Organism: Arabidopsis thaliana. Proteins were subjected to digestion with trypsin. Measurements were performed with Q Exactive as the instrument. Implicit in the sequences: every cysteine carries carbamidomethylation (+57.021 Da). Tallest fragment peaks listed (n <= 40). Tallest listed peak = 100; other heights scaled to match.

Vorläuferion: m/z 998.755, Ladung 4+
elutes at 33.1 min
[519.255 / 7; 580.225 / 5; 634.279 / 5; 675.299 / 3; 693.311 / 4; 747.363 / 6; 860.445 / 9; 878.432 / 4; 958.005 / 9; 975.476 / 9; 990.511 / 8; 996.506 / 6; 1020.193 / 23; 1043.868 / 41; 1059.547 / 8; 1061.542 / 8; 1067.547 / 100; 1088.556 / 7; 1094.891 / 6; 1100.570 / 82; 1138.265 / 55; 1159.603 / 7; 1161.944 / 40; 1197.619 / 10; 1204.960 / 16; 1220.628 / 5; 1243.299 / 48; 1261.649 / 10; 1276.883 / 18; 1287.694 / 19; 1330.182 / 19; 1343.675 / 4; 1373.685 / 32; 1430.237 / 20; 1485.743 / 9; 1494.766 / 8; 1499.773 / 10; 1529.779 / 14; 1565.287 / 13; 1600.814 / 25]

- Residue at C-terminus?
  R (arginine).

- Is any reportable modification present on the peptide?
  Modifications to report: none.

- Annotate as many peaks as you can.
  y29^3+ (1067.547), y30^3+ (1100.570), y31^3+ (1138.265), y34^3+ (1243.299), y28^3+ (1043.868), y32^3+ (1161.944), y24^2+ (1373.685), y29^2+ (1600.814), y27^3+ (1020.193), y25^2+ (1430.237), y12 (1287.694), y23^2+ (1330.182), y33^3+ (1204.960), y27^2+ (1529.779), y28^2+ (1565.287), y21^2+ (1197.619), y22^2+ (1261.649), y14 (1499.773), y9 (975.476), y8 (860.445), y26-NH3^2+ (1485.743), y19^2+ (1059.547), y10 (1088.556), y5 (519.255), y11 (1159.603), y26^3+ (996.506), y7 (747.363), y6 (634.279), b5 (580.225), b6 (693.311), b6-H2O (675.299)

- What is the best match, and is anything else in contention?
  YTDEALVAAAQLSHQYISDRFLPDKAIDLIDEAGSR
P(correct): 0.99

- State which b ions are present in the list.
  b5 and b6.

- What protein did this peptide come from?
  Chaperone protein ClpC2, chloroplastic (CLPC2, Q9SXJ7), residues 481 to 516 (shared; other genes: 3).

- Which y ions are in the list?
  y5, y6, y7, y8, y9, y10, y11, y12, y14, y19, y21, y22, y23, y24, y25, y26, y27, y28, y29, y30, y31, y32, y33 and y34.

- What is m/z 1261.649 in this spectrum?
  m/z: 1261.649 | Ion: y22^2+ | Description: the last 22 residues (QYISDRFLPDKAIDLIDEAGSR), charge 2+